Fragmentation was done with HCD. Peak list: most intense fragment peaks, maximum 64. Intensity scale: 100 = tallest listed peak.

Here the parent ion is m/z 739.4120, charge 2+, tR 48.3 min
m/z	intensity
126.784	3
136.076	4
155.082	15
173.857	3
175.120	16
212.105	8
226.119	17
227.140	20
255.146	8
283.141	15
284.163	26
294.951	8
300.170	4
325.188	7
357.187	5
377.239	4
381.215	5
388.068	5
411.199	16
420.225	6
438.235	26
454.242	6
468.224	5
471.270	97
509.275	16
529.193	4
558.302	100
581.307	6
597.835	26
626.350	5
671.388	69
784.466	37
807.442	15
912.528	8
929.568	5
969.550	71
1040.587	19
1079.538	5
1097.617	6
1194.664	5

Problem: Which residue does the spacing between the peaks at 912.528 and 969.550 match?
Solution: The peaks are 57.022 apart, matching glycine (G) with residue mass 57.021.

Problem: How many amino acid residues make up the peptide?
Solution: Number of residues: 16.

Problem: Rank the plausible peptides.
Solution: [+42.0106]-ALGPGAGQLLSPGAAR, probability 0.99

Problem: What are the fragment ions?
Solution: 175.120: y1, 471.270: y5, 558.302: y6, 671.388: y7, 784.466: y8, 912.528: y9, 969.550: y10, 1040.587: y11, 1097.617: y12, 1194.664: y13, 597.835: y13 2+, 626.350: y14 2+, 227.140: b2, 284.163: b3, 381.215: b4, 438.235: b5, 509.275: b6, 807.442: b9, 300.170: y3-NH3, 357.187: y4-NH3, 454.242: y5-NH3, 420.225: b5-H2O, 155.082: internal-GP, 212.105: internal-GPG, 226.119: internal-PGA, 283.141: internal-GPGA, 325.188: internal-LGPG, 411.199: internal-PGAGQ

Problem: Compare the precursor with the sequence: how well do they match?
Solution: The calculated m/z is 739.4097, so the error is +3.1 ppm.